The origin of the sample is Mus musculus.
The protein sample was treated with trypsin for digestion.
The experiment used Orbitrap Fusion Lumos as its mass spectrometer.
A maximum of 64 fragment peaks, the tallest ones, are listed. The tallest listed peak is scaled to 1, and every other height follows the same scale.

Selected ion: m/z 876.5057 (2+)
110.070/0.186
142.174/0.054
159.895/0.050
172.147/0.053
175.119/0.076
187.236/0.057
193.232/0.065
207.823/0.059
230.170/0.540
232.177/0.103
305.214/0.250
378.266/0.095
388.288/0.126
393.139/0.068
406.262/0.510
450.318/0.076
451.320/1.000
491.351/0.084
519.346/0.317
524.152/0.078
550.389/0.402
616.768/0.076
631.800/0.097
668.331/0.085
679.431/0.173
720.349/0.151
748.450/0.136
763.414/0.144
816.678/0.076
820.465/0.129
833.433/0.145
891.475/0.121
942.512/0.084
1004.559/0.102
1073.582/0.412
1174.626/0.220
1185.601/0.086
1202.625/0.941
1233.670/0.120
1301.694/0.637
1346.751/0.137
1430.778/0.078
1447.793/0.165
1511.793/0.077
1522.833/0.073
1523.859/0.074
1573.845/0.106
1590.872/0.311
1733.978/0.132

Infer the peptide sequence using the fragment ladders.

In neutral form, the 2+ precursor at m/z 876.5057 has a mass of 1750.997 Da.

Reading the y ions from the C-terminus, with water plus a proton (19.018) as the start:
y1 451.320: +432.302 = K(+304.21)
y2 550.389: +99.069 = V
y3 679.431: +129.042 = E
y4 748.450: +69.019 = S(-18.01)
y ion 1233.670: +485.220 = a gap of unknown composition
y ion 1346.751: +113.081 = L/I
From the final y ion to the full peptide (MH+): 405.25 = T with the terminal +304.21

b ladder (N-terminus first), start = proton (1.007):
b1 406.262: +405.255 = T with the terminal +304.21
b2 519.346: +113.084 = L/I
b4 763.414: +244.068 = a gap consistent with D + E
b5 891.475: +128.061 = Q
b6 1004.559: +113.084 = L/I
b7 1073.582: +69.023 = S(-18.01)
b8 1202.625: +129.043 = E
b9 1301.694: +99.069 = V
Gap from the last b ion to MH+ - H2O: 432.30 = K(+304.21)

What the steps support is [+304.2071]-TL(244.068 Da)QLS[-18.0106]EVK[+304.2071]; they leave the rest open. Read L as L or I.

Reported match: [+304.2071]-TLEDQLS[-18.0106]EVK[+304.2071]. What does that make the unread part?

244.068 Da is ED, whose residues add up to 244.070.
Its calculated mass is 1750.996 Da, and the precursor gives 1750.997.

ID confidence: 85%
Peak identities:
305.21  cleaved tag
378.27  a1
406.26  b1
451.32  y1
491.35  a2
519.35  b2
550.39  y2
679.43  y3
748.45  y4
763.41  b4
891.48  b5
1004.56  b6
1073.58  b7
1174.63  a8
1185.60  b8-NH3
1202.63  b8
1233.67  y8
1301.69  b9
1346.75  y9